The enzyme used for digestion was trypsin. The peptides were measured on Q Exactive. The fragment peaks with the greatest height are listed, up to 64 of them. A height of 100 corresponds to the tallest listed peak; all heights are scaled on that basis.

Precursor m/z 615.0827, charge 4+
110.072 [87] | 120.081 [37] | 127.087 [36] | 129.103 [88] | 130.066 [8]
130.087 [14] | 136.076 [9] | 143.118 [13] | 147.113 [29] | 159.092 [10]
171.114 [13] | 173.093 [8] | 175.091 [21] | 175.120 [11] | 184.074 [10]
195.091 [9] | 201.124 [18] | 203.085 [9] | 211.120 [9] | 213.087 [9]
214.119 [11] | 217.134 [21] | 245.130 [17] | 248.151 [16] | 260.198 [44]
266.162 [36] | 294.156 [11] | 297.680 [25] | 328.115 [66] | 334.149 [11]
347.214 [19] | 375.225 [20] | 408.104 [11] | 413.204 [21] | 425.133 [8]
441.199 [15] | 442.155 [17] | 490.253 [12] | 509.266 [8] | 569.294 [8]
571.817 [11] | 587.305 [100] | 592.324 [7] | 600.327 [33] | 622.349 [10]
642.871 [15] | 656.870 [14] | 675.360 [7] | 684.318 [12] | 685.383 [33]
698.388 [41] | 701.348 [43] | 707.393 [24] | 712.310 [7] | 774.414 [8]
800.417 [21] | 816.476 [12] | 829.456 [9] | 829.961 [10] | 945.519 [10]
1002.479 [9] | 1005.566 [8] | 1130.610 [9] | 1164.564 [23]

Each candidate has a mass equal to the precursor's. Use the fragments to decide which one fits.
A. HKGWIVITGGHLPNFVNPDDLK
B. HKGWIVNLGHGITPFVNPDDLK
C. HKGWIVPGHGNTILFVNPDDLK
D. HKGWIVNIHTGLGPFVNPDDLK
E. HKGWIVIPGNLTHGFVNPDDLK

B (HKGWIVNLGHGITPFVNPDDLK). The b and y ion matches total 12 for A, 17 for B, 12 for C, 13 for D and 12 for E.

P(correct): 0.99
Peak annotations:
immonium H: 110.072
immonium F: 120.081
y1-H2O: 129.103
y1-NH3: 130.087
int. LG-CO: 143.118
y1: 147.113
immonium W: 159.092
int. LG: 171.114
int. PD: 213.087
int. VN: 214.119
int. PF-CO: 217.134
int. PF: 245.130
b2-H2O: 248.151
y2: 260.198
b2: 266.162
y5²⁺: 294.156
int. PDD: 328.115
y3: 375.225
int. PDDL: 441.199
int. NPDD: 442.155
y4: 490.253
b4: 509.266
y5-H2O: 569.294
b10²⁺: 571.817
y5: 587.305
b11²⁺: 600.327
b5: 622.349
b12²⁺: 656.870
y6-NH3: 684.318
b13-H2O²⁺: 698.388
y6: 701.348
b13²⁺: 707.393
y7: 800.417
b15²⁺: 829.456
b15²⁺ 13C: 829.961
b9: 1005.566